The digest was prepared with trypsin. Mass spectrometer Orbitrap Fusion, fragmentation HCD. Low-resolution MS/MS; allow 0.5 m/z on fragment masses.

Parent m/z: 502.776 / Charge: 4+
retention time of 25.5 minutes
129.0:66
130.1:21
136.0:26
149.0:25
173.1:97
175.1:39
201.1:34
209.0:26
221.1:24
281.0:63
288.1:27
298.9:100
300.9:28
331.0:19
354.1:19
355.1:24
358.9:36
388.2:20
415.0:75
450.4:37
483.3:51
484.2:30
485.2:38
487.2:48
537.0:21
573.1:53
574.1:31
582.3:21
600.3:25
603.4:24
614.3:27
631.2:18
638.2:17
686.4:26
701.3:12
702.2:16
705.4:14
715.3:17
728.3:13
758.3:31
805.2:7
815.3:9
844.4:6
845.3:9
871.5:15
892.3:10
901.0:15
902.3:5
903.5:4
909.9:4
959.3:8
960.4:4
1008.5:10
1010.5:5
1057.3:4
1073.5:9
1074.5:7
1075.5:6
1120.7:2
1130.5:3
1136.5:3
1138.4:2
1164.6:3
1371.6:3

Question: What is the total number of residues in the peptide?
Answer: The peptide has 18 residues.

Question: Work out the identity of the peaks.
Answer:
mz,ion
173.1,a2
175.1,y1
201.1,b2
288.1,y2
300.9,y5²⁺
487.2,y4
537.0,y9²⁺
600.3,y5
603.4,y16³⁺
638.2,b6 or b12-H2O²⁺
715.3,y6
844.4,y7
959.3,y8
960.4,y8+i
1073.5,y9
1074.5,y9+i
1164.6,b11

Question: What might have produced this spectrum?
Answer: SLAHTKPTVNDEDLAKLR [very high, 99%]